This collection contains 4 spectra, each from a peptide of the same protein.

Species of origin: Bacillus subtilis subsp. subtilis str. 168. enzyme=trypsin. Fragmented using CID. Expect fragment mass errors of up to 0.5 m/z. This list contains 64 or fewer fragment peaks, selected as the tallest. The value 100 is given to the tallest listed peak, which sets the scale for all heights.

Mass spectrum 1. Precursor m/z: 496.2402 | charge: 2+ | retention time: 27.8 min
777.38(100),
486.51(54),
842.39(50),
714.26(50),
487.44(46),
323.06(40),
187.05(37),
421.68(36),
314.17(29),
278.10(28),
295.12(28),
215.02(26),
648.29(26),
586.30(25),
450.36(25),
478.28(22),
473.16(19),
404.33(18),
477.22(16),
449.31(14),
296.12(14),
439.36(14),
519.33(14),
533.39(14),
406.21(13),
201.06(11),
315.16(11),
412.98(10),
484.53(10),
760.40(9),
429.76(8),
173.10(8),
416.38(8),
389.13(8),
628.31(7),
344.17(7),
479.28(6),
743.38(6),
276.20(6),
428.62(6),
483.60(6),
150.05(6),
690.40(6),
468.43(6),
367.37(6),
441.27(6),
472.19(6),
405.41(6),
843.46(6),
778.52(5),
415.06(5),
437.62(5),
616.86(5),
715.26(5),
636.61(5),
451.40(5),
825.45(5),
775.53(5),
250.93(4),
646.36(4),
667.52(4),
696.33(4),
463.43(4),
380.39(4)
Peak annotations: 777.38 -> y6, 842.39 -> b7, 714.26 -> b6, 187.05 -> a2, 421.68 -> b7(2+), 278.10 -> y2, 215.02 -> b2, 648.29 -> y5, 586.30 -> b5, 473.16 -> b4, 519.33 -> y4, 406.21 -> y3, 344.17 -> b3, 150.05 -> y1, 843.46 -> b7 M+1, 778.52 -> y6 M+1, 715.26 -> b6 M+1, 825.45 -> b7-NH3, 696.33 -> b6-H2O
Match: DVEELQKM 99%

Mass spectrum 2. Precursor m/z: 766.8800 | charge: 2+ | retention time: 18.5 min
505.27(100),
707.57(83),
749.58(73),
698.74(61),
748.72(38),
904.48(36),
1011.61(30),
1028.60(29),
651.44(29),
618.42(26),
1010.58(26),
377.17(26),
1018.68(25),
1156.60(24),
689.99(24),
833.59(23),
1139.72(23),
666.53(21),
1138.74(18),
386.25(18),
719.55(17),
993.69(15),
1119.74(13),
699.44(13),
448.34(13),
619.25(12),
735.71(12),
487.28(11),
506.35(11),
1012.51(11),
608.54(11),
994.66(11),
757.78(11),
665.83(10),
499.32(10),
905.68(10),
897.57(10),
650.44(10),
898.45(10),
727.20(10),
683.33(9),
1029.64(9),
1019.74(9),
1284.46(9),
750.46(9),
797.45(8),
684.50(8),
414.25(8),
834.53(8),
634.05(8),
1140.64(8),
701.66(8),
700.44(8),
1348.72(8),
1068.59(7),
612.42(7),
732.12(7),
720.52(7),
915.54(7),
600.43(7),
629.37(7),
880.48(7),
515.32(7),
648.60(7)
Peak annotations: 505.27 -> y5, 707.57 -> b14(2+), 904.48 -> y9, 1011.61 -> b10-NH3, 1028.60 -> b10, 618.42 -> y6, 1010.58 -> b10-H2O, 377.17 -> y3, 1018.68 -> y10, 1156.60 -> b12, 833.59 -> y8, 1139.72 -> b12-NH3, 1138.74 -> b12-H2O, 386.25 -> a4, 719.55 -> y7, 1119.74 -> y11, 448.34 -> y4, 619.25 -> y6 M+1, 487.28 -> a5 or y5-H2O, 506.35 -> y5 M+1, 1012.51 -> b10-NH3 M+1, 757.78 -> precursor-H2O(2+), 905.68 -> y9 M+1, 897.57 -> b9-H2O, 683.33 -> b7-NH3, 1029.64 -> b10 M+1, 1019.74 -> y10 M+1, 797.45 -> b8-NH3, 414.25 -> b4, 834.53 -> y8 M+1, 1140.64 -> b12-NH3 M+1, 1348.72 -> y13, 1068.59 -> b11-NH3, 612.42 -> b6-NH3, 720.52 -> y7 M+1, 915.54 -> b9, 600.43 -> y6-H2O, 629.37 -> b6, 515.32 -> b5
Match: LADNTNANTIGAKET 99%

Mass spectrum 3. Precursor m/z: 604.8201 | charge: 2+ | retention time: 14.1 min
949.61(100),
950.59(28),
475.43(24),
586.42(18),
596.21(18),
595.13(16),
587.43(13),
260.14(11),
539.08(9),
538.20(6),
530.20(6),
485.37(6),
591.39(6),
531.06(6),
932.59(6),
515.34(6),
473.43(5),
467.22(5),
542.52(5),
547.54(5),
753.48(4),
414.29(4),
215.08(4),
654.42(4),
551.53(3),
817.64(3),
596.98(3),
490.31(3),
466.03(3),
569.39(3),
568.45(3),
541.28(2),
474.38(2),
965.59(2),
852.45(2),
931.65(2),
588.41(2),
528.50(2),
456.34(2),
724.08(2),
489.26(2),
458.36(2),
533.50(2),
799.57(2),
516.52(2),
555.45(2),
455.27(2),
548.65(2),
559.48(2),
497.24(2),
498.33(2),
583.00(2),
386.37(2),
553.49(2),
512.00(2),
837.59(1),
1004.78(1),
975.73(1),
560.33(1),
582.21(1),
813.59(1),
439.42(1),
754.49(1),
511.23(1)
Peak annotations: 949.61 -> y8, 950.59 -> y8 M+1, 475.43 -> y8(2+), 596.21 -> precursor-H2O(2+), 260.14 -> b2, 539.08 -> b9(2+), 932.59 -> y8-NH3, 753.48 -> y6, 654.42 -> y5, 852.45 -> y7, 931.65 -> y8-H2O, 456.34 -> b4, 754.49 -> y6 M+1
Match: MKPVVKEYTN 99%

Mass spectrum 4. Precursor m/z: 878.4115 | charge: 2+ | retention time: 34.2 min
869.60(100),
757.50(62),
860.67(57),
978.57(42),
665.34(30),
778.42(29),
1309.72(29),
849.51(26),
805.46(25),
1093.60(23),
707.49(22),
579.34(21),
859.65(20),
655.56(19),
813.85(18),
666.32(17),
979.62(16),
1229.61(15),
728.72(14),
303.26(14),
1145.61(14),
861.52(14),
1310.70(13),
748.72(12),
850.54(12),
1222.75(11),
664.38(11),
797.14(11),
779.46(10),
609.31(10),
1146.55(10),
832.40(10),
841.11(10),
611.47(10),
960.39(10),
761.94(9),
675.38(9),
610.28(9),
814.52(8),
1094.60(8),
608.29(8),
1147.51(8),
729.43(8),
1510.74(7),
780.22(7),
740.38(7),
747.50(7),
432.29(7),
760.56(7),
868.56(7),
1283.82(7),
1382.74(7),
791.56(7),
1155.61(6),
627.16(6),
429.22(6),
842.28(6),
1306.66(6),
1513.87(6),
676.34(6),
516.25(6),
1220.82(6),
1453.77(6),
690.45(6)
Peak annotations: 869.60 -> precursor-H2O(2+), 757.50 -> y13(2+), 978.57 -> y8, 778.42 -> b7 or y6, 1309.72 -> y11, 849.51 -> y7, 1093.60 -> y9, 707.49 -> y5, 579.34 -> y4, 655.56 -> y11(2+), 979.62 -> y8 M+1, 303.26 -> y2, 1310.70 -> y11 M+1, 850.54 -> y7 M+1, 1222.75 -> y10, 832.40 -> y7-NH3, 960.39 -> b9-H2O, 1094.60 -> y9 M+1, 432.29 -> y3, 791.56 -> b14(2+), 429.22 -> b4-H2O, 1306.66 -> b12-H2O, 1513.87 -> y13, 516.25 -> b5-H2O, 1453.77 -> b13, 690.45 -> y5-NH3
Match: EIGFSEDEAAQFEKR 99%

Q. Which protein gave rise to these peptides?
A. General stress protein 17M (yflT, P80241).

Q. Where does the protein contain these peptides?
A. MKPVVKEYTN (1-10), DVEELQKM (17-24), LADNTNANTIGAKET (44-58), EIGFSEDEAAQFEKR (81-95).

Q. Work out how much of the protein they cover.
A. In residues: 48 of 115, or 42%.